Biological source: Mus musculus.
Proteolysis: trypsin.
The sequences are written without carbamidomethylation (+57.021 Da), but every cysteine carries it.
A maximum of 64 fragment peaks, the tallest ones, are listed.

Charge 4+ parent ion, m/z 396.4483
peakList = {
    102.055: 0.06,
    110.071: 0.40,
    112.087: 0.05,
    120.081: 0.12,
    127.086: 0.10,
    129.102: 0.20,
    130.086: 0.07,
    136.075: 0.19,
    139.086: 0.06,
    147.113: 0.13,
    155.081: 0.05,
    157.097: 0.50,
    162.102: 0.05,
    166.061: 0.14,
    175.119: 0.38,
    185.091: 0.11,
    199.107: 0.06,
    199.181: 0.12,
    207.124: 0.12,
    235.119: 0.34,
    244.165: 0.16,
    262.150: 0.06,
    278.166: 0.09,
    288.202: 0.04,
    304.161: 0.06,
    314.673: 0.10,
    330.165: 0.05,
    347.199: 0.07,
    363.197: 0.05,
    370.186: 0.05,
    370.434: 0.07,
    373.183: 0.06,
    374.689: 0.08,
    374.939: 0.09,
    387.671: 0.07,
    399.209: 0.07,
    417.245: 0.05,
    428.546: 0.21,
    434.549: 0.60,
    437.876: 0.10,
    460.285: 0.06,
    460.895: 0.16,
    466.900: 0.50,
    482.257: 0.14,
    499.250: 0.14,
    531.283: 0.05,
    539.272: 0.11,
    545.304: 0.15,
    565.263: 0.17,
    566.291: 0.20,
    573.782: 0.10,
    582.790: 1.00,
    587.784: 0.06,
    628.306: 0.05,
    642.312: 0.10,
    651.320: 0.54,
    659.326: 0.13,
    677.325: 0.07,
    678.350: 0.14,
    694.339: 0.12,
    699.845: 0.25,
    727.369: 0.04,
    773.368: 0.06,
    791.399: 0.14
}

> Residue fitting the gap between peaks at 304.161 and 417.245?
For a gap of 113.084, the match is leucine or isoleucine (L/I), with residue mass 113.084.

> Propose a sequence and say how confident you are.
SPPHSNFRDQLER
Posterior probability: 0.99

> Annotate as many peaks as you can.
175.119 [y1], 304.161 [y2], 417.245 [y3], 545.304 [y4], 482.257 [y7++], 539.272 [y8++], 582.790 [y9++], 651.320 [y10++], 434.549 [y10+++], 699.845 [y11++], 466.900 [y11+++], 499.250 [y12+++], 374.689 [y12++++], 185.091 [b2], 573.782 [y9-H2O++], 157.097 [a2], 207.124 [internal PH-CO], 235.119 [internal PH], 102.055 [immonium E], 110.071 [immonium H], 112.087 [immonium R-NH3], 120.081 [immonium F], 374.939 [y12++++ isotope]